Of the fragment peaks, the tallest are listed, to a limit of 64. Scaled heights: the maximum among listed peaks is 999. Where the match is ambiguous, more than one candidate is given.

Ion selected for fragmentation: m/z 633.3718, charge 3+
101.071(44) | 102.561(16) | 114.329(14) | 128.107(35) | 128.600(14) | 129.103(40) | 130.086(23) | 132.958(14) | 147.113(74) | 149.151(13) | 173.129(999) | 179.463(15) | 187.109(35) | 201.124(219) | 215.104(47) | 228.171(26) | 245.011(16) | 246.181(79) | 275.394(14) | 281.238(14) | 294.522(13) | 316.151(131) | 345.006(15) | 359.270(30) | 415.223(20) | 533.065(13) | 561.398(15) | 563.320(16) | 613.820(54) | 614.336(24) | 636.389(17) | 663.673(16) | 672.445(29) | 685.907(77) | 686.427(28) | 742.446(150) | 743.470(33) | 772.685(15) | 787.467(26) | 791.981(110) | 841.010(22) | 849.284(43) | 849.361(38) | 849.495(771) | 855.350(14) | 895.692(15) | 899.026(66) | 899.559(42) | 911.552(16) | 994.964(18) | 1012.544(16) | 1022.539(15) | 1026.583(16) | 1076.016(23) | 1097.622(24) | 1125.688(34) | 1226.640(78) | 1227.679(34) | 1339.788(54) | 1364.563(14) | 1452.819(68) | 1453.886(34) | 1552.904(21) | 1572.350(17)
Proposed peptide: TVDVIVRSIQDAELLVK - 99%
Mods: none
Formula: C84H148N22O27
Calculated monoisotopic mass: 1897.0884 Da
Mass error: +2.7 ppm
Source protein: Microtubule-actin cross-linking factor 1, isoforms 1/2/3/4/5 (MACF1, Q9UPN3)
Protein positions: 1158-1174
Precursor neutral mass: 1897.094 Da
Explained peaks: Imm-Q 101.071 | y1-18 129.103 | y1-17 130.086 | y1 147.113 | a2 173.129 | int. VD-28 187.109 | b2 201.124 | int. VD 215.104 | y2-18 228.171 | y2 246.181 | b3 316.151 | y3 359.270 | b4 415.223 | y12^2 685.907 | y13^2 742.446 | y7 787.467 | y14^2 791.981 | y15^2 849.495 | y16^2 899.026 | y10-18 1097.622

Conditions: Sample organism: Homo sapiens. Protein digestion was performed with trypsin. For these spectra the fragmentation method was HCD.